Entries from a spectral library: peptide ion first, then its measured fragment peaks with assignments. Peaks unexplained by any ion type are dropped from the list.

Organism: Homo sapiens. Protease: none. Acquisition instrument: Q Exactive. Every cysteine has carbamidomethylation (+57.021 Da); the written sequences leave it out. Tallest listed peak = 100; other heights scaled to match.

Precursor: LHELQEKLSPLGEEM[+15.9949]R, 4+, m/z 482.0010
- 102.056	8 imm(E)
- 110.072	5 imm(H)
- 159.077	4 GE-CO internal
- 171.113	2 LG internal
- 175.120	5 y1
- 187.072	7 GE internal
- 223.157	3 a2
- 251.151	18 b2
- 258.157	7 y2-CH4SO
- 267.110	2 HE internal
- 322.155	6 y2
- 329.220	3 KLS internal
- 380.195	8 b3
- 387.200	11 y3-CH4SO
- 433.187	3 y3-H2O
- 451.199	16 y3
- 458.266	2 EKLS internal
- 493.278	5 b4
- 516.244	5 y4-CH4SO
- 573.265	45 y5-CH4SO
- 580.243	7 y4
- 619.250	6 y5-H2O
- 621.339	5 b5
- 637.264	51 y5
- 750.379	12 b6
- 860.462	5 b7-H2O
- 878.479	7 b7
- 973.557	6 b8-H2O
- 991.560	8 b8
- 1050.598	26 a9
- 1060.580	34 b9-H2O
- 1078.603	100 b9
- 1147.650	3 a10
- 1157.635	7 b10-H2O
- 1175.649	15 b10
- 1345.750	3 b12
ID confidence: very high